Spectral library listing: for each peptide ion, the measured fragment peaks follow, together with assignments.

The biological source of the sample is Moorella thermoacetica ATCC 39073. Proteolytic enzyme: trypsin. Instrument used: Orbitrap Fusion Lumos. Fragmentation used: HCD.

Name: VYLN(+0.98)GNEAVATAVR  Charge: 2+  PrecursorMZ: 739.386
(120.082,23)
(122.503,32)
(129.104,24)
(135.068,18)
(136.076,346) immonium Y
(147.114,22)
(169.136,29)
(173.094,27)
(175.119,105) y1
(178.249,58)
(201.089,23) EA internal
(229.121,22)
(233.167,19)
(235.144,577) a2
(249.160,84)
(263.139,399) b2
(270.112,22)
(274.191,20) y2
(277.158,31)
(287.102,27)
(294.186,25)
(316.114,46)
(345.225,61) y3
(348.160,22)
(376.230,23)
(392.185,19) YLN(+0.98) internal
(416.147,33)
(446.272,87) y4
(463.185,19)
(470.160,18)
(487.187,32)
(512.203,20)
(517.309,274) y5
(544.289,80)
(565.294,25)
(569.226,19)
(574.302,34)
(586.253,19)
(599.814,20)
(608.320,92) y12^2+
(616.379,228) y6
(681.291,115)
(687.415,321) y7
(689.845,23)
(707.359,23)
(798.442,41) y8-H2O
(816.457,155) y8
(923.444,35)
(930.499,149) y9
(932.425,32)
(971.526,19)
(972.537,24)
(987.524,275) y10
(1042.567,20)
(1050.535,19)
(1056.546,23)
(1084.543,58) y11-H2O
(1085.523,106) y11-NH3
(1102.549,999) y11
(1119.565,33)
(1197.622,41) y12-H2O
(1215.315,20)
(1215.633,422) y12
(1378.713,32)
Reliability: firm, 99%